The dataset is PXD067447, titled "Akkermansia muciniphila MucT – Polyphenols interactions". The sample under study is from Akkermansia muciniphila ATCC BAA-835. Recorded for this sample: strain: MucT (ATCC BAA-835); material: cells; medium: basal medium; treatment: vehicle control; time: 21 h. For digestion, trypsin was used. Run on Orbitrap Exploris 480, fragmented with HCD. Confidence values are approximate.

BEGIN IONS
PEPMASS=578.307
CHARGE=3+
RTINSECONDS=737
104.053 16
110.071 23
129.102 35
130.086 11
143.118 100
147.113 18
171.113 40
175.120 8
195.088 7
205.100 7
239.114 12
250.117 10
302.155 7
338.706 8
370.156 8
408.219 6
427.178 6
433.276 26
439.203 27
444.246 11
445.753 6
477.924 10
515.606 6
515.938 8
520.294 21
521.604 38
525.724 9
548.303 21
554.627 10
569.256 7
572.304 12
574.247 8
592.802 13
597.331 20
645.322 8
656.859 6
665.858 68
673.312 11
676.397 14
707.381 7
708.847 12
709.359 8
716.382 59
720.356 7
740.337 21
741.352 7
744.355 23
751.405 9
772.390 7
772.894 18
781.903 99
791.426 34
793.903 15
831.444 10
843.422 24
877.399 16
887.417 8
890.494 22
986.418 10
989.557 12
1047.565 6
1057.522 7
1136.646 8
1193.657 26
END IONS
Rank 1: AVMTHGFVVDKDTGKK
Match confidence: confident
Not ruled out: nothing close
Monoisotopic mass: 1731.8978 Da; Matched intensity: 77%; Bond coverage: 13 of 15; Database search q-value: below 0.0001; Precursor neutral mass: 1731.899 Da
Annotated peaks: y1 (147.11) | y4 (433.28) | y5 (548.30) | y6 (676.40) | y6^2+ (338.71) | y7 (791.43) | y8 (890.49) | y8^2+ (445.75) | y9 (989.56) | y10 (1136.65) | y11 (1193.66) | y11^2+ (597.33) | y12^2+ (665.86) | y13^2+ (716.38) | y13^3+ (477.92) | y14^2+ (781.90) | y14^3+ (521.60) | y15^2+ (831.44) | y15^3+ (554.63) | b2 (171.11) | b3 (302.16) | b7 (744.36) | b8 (843.42) | b10 (1057.52) | b15^2+ (793.90) | y1-H2O (129.10) | y1-NH3 (130.09) | y12-H2O^2+ (656.86) | y13-H2O^2+ (707.38) | y14-H2O^2+ (772.89) | a2 (143.12) | prec-H2O^3+ (572.30) | HG internal (195.09) | TH internal (239.11) | MTH internal (370.16) | MTHG internal (427.18) | imm M (104.05) | imm H (110.07)